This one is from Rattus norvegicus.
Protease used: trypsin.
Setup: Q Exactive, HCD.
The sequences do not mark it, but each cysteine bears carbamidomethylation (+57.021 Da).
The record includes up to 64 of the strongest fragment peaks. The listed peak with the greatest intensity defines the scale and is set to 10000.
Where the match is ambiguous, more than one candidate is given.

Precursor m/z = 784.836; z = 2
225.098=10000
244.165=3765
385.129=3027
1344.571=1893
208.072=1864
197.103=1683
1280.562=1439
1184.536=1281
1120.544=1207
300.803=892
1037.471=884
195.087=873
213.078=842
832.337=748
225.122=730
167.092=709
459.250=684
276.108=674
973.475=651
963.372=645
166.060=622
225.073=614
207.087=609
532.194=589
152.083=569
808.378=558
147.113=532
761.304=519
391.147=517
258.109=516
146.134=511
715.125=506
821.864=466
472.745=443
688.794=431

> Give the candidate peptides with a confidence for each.
SHCFTQAMM[Oxidation]SQPK
Reliability: probable, 85%
Alternative assignments: SHCFTQAM[Oxidation]MSQPK - unlikely, 10%
The peaks do not settle the modification site.

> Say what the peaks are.
147.113: y1, 197.103: a2, 207.087: b2-H2O, 225.098: b2, 244.165: y2, 385.129: b3, 459.250: y4, 532.194: b4, 761.304: b6, 808.378: y7, 832.337: b7, 963.372: b8, 973.475: y9-CH4SO, 1037.471: y9, 1120.544: y10-CH4SO, 1184.536: y10, 1344.571: y11

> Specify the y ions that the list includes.
y1, y2, y4, y7, y9, y10 and y11.

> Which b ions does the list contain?
b2, b3, b4, b6, b7 and b8.